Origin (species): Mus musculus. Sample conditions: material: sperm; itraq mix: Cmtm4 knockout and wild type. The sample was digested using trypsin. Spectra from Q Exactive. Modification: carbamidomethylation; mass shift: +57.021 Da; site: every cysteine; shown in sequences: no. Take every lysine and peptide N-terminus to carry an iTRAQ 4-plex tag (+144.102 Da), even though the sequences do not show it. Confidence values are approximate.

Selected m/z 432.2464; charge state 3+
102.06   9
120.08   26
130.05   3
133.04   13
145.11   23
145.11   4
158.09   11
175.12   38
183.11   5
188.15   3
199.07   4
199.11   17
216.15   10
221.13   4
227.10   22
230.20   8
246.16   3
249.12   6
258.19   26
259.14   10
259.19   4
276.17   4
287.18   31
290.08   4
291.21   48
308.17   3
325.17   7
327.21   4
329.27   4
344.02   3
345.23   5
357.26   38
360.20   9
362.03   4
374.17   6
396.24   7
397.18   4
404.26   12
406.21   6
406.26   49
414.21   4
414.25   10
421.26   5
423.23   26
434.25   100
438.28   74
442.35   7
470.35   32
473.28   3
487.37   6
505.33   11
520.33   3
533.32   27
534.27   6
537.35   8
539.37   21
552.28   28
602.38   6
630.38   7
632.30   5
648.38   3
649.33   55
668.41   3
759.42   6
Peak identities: immonium E at 102.06; immonium F at 120.08; intact tag at 145.11; y_1-NH3 at 158.09; y_1 at 175.12; a_1 at 188.15; PE-CO internal at 199.11; b_1 at 216.15; FT-CO internal at 221.13; PE internal at 227.10; FT internal at 249.12; y_2-NH3 at 259.14; a_2 at 259.19; y_2 at 276.17; b_2 at 287.18; y_5++ at 325.17; PEF internal at 374.17; y_3-NH3 at 406.21; a_3 at 406.26; y_3 at 423.23; b_3 at 434.25; a_4 at 505.33; b_4 at 533.32; y_4-H2O at 534.27; y_4 at 552.28; y_5-NH3 at 632.30; y_5 at 649.33
Proposed sequence: AAFVLPEFTR
Confidence in the match: confident, 99%
Mods: only the fixed ones
Molecular formula: C59[13C]3H95N14[15N]O15
Monoisotopic mass: 1293.7203 Da
Precursor mass error: -2.3 ppm
From protein: Spermidine synthase (Srm, Q64674)
Organism: Mus musculus